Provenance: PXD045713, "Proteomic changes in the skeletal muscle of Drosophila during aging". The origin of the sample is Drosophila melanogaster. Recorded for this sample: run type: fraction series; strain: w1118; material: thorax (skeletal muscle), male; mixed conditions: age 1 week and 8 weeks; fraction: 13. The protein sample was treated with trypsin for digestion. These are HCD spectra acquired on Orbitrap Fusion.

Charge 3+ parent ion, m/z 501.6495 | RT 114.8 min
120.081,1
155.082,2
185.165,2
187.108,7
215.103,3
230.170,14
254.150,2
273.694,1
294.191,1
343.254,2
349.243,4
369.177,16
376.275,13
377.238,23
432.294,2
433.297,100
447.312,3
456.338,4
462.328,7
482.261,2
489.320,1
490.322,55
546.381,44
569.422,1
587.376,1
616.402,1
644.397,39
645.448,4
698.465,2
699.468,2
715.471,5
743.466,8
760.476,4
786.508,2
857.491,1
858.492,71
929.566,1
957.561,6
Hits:
1) (tmt)-FLPGVDVLGK(tmt) [99%]
Modified residues: a TMT 6/10/11-plex tag on the N-terminus and a TMT 6/10/11-plex tag on K10 | Calculated mass: 1501.9274 Da | Precursor mass error: -0.5 ppm | Matched intensity: 95% | Organism: Drosophila melanogaster
Peak identities: immonium F 120.081, int PG 155.082, int VD-28 187.108, int VD 215.103, whole tag 230.170, int PGV 254.150, y3(2+) 273.694, a1 349.243, int PGVD 369.177, y1 376.275, b1 377.238, y2 433.297, a2 462.328, b2 490.322, y3 546.381, b3 587.376, a4 616.402, b4 644.397, y4 645.448, a5 715.471, b5 743.466, y5 760.476, b6 858.492, a7 929.566, b7 957.561